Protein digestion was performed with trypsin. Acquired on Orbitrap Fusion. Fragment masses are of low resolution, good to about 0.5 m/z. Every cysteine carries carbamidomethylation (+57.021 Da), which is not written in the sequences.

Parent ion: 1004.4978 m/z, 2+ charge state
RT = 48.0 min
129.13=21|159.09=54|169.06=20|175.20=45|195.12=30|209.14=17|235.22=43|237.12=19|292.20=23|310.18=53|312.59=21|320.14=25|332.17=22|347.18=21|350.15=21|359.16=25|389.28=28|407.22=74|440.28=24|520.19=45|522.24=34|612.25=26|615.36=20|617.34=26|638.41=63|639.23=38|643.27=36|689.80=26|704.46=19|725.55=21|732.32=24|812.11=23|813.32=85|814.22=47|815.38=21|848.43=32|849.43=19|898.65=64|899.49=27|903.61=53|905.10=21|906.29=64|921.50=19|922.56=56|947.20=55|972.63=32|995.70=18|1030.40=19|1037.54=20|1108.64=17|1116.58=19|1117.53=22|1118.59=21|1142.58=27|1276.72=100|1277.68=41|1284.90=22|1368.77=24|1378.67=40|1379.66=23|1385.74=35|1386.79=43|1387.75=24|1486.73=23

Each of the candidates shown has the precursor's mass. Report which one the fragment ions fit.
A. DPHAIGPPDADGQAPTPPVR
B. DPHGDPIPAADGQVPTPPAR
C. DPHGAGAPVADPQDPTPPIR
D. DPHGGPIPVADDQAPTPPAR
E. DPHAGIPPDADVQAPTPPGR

B: DPHGDPIPAADGQVPTPPAR.

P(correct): 99%
Annotation: 1276.72 is y13+; 407.22 is b4+; 898.65 is y18++; 638.41 is y6+; 922.56 is y9+; 947.20 is y19++; 175.20 is y1+; 1277.68 is y13+ iso1; 522.24 is b5+; 195.12 is b2-H2O+; 389.28 is b4-H2O+; 732.32 is b7+; 440.28 is y4+; 1486.73 is y15+; 332.17 is b3-H2O+; 350.15 is b3+; 1037.54 is y10+; 704.46 is a7+; 995.70 is p-H2O++; 1108.64 is y11+